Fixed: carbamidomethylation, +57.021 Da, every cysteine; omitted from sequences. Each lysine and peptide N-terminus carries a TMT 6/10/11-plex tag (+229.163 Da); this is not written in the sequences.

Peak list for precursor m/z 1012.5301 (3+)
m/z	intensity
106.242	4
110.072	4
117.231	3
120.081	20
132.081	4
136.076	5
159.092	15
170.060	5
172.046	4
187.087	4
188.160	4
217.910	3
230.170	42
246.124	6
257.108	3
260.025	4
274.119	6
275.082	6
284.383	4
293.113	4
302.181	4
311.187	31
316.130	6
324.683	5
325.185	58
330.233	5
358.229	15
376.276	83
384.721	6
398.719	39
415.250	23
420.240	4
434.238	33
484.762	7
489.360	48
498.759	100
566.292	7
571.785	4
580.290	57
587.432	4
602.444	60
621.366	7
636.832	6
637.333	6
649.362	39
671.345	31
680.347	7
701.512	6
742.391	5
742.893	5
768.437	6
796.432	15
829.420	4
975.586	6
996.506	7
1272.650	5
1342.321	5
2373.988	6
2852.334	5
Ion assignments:
y1	376.276
y2	489.360
y3	602.444
y4	701.512
y6	975.586
b1	358.229
b2	415.250
b4	649.362
b4^2	325.185
b5	796.432
b5^2	398.719
b6^2	434.238
b7	996.506
b7^2	498.759
b8^2	580.290
b9	1272.650
b9^2	636.832
b10^2	680.347
b10-H2O^2	671.345
a1	330.233
a4	621.366
a5	768.437
SW-CO internal	246.124
SW internal	274.119
CN internal	275.082
EY internal	293.113
WE internal	316.130
H immonium	110.072
F immonium	120.081
Y immonium	136.076
W immonium	159.092
intact tag	230.170
b9^2 isotope	637.333
Call: QGPHFAEYLSWEVTGECNVLLK (99%)
Mods: only the fixed ones; Elemental formula: C133[13C]8H213N31[15N]2O39S; Error: +1.9 ppm; Explained intensity: 84%; Bonds covered: 14 of 21; From protein: Myomesin-1 (Myom1, Q62234); Species: Mus musculus; Neutral mass: 3034.568 Da

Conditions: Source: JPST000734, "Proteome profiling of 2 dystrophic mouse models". Sample: Mus musculus. Sample conditions: strain: C57BL/6 background; material: tibialis anterior muscle; health: mixed: healthy and Duchenne muscular dystrophy models; multiplexed genotypes: wild type, mdx, mdx52 (3 mice each); fraction: IEF fraction 69. Proteolysis was carried out with trypsin. Recorded with HCD fragmentation (instrument: Q Exactive).